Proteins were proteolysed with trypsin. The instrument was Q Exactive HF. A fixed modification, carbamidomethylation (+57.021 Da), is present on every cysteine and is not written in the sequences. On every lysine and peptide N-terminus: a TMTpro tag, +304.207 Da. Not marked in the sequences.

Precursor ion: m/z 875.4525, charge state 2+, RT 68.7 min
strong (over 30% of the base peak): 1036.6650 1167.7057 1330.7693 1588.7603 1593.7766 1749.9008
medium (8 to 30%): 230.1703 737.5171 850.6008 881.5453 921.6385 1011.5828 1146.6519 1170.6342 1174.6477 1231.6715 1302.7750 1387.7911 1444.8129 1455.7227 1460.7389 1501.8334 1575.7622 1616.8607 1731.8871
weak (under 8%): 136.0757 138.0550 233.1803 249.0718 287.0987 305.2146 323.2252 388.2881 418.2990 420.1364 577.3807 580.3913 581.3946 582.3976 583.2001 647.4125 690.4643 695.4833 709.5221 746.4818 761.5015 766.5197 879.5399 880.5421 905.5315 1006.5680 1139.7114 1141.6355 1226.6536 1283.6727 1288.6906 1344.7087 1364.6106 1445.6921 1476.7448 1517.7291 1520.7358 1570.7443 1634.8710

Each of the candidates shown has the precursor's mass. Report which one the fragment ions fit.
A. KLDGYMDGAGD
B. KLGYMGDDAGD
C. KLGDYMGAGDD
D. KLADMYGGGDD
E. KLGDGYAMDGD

(D)
Matched b and y ions: 3 for A, 3 for B, 6 for C, 13 for D and 4 for E.

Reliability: very high
Labelled peaks: 136.0757: Imm-Y; 249.0718: y2; 287.0987: internal GGGD; 305.2146: whole tag; 420.1364: y5; 583.2001: y6; 709.5221: a1; 737.5171: b1; 850.6008: b2; 921.6385: b3; 1036.6650: b4; 1139.7114: a5; 1167.7057: b5; 1302.7750: a6; 1330.7693: b6; 1387.7911: b7; 1444.8129: b8; 1501.8334: b9; 1616.8607: b10; 1749.9008: precursor